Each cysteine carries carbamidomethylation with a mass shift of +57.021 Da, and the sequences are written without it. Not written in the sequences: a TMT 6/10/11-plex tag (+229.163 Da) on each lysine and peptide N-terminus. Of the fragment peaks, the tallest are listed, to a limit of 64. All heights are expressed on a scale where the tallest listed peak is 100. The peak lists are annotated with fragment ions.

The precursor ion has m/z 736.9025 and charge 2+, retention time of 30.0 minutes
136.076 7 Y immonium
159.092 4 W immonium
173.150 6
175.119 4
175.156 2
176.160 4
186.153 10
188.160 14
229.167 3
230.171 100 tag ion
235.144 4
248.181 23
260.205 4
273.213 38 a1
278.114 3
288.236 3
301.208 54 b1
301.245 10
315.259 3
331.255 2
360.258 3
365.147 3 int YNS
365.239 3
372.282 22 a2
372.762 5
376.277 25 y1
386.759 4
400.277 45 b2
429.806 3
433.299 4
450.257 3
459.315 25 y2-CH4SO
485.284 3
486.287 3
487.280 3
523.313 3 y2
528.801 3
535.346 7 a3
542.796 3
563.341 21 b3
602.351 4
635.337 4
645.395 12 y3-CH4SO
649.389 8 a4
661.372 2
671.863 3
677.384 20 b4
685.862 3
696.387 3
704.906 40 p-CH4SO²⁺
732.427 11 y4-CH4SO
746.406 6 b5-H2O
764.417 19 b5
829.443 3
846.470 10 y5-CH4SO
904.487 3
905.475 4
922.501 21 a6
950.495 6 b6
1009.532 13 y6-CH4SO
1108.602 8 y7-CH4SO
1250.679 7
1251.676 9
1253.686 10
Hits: {"AVYNSWM(ox)K": "99%"}
Modifications: oxidation on M7
Chemical formula: C62[13C]8H107N13[15N]2O17S
Monoisotopic mass: 1471.7899 Da
Error: +0.4 ppm
Matched intensity: 74%
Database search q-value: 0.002
Source protein: Peroxisomal trans-2-enoyl-CoA reductase (Pecr, Q9WVK3)
Location: 141-148
Neutral mass: 1471.790 Da
Order taken from the database: none

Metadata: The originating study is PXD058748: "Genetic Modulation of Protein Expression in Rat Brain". The sample was obtained from Rattus norvegicus. Sample details: material: whole brain. Proteolysis: trypsin. How were the spectra acquired? On Orbitrap Fusion, using HCD.